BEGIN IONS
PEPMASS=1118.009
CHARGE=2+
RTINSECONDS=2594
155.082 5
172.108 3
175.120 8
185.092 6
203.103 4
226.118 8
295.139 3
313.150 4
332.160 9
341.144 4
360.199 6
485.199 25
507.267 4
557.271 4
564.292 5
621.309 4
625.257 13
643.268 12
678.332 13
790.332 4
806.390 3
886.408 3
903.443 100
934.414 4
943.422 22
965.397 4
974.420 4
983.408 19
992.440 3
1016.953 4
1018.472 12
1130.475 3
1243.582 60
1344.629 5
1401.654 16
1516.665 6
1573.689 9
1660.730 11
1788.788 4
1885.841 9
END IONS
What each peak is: 155.082 = internal PG, 175.120 = y1, 185.092 = b2-H2O, 203.103 = b2, 226.118 = internal PQ, 313.150 = internal PGAS, 332.160 = b3-H2O, 341.144 = internal PQD, 360.199 = y3, 485.199 = internal PGASGN(+0.98), 507.267 = y4, 557.271 = b6-H2O, 564.292 = y5, 621.309 = y6, 678.332 = y7, 806.390 = y8, 886.408 = y9-NH3, 903.443 = y9, 934.414 = y20-H2O++, 943.422 = y20++, 974.420 = b11-H2O, 992.440 = b11, 1016.953 = y21++, 1018.472 = y10, 1243.582 = y12, 1344.629 = y13, 1401.654 = y14, 1516.665 = y15, 1573.689 = y16, 1660.730 = y17, 1788.788 = y19, 1885.841 = y20
ID: TTFPGASGN(+0.98)GTPQDPQGGGFGQR
Chance of being right: 99%
PTMs: deamidation on N9
Formula: C94H139N29O35
Share of listed intensity explained: 86%
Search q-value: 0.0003
Protein: Uncharacterized protein (MXAN_2719, Q1D8T7)
Protein positions: 2-24
Species: Myxococcus xanthus

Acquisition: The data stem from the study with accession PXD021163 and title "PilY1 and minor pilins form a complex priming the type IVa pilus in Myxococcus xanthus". The sample was prepared from Myxococcus xanthus DK 1622. Conditions of this sample: strain: DK1622 derivative. Proteins were proteolysed with trypsin. MS/MS acquired on Q Exactive.